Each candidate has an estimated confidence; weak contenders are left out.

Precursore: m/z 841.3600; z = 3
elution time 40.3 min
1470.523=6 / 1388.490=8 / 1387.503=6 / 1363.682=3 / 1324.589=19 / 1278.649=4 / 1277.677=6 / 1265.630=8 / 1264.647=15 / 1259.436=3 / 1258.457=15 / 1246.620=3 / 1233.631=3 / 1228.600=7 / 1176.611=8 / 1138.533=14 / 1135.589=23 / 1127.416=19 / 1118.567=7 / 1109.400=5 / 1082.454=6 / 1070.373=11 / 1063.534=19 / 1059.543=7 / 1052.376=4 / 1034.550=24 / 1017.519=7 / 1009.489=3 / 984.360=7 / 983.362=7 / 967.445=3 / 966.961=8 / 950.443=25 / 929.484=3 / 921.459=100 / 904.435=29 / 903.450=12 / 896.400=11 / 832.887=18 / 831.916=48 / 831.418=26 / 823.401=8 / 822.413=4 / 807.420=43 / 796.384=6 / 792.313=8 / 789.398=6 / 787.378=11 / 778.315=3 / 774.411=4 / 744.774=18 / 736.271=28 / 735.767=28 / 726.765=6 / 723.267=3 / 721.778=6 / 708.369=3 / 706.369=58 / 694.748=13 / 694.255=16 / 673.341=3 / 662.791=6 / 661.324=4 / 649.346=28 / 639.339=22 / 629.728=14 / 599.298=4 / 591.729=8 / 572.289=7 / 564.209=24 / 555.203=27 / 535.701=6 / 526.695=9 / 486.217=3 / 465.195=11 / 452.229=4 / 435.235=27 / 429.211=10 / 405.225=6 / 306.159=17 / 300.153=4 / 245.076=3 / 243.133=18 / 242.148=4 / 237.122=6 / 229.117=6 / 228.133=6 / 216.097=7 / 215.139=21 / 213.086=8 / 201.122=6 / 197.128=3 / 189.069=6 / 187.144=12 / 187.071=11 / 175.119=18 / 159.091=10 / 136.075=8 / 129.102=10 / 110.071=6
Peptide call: (-17.03)-QHC(+57.02)HYC(+57.02)GGSGMETINTGPFVMR - 90%
Modified residues: cyclisation to pyroglutamate on the N-terminus, carbamidomethylation on C3 and carbamidomethylation on C6; Calculated monoisotopic mass: 2521.0395 Da; Matched intensity: 39%; Bonds covered: 11 of 21; Protein match: DnaJ homolog subfamily A member 3, mitochondrial (DNAJA3, Q96EY1); Location: 251-272; Species: Homo sapiens; Residues the ladder does not order: Q1-S9, G10-M11, P18-F19
Fragment matches:
* 175.119 = y1
* 306.159 = y2
* 405.225 = y3
* 649.346 = y5
* 706.369 = y6
* 807.420 = y7
* 921.459 = y8
* 1034.550 = y9
* 1135.589 = y10
* 1264.647 = y11
* 1070.373 = b9
* 789.398 = y7-H2O
* 903.450 = y8-H2O
* 904.435 = y8-NH3
* 452.229 = y8-H2O 2+
* 1017.519 = y9-NH3
* 1118.567 = y10-NH3
* 1246.620 = y11-H2O
* 1470.523 = b13-H2O
* 735.767 = b13-H2O 2+
* 110.071 = immonium H
* 136.075 = immonium Y
* 736.271 = b13-H2O 2+ 13C

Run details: Sample species: Homo sapiens. Fragmentation | HCD.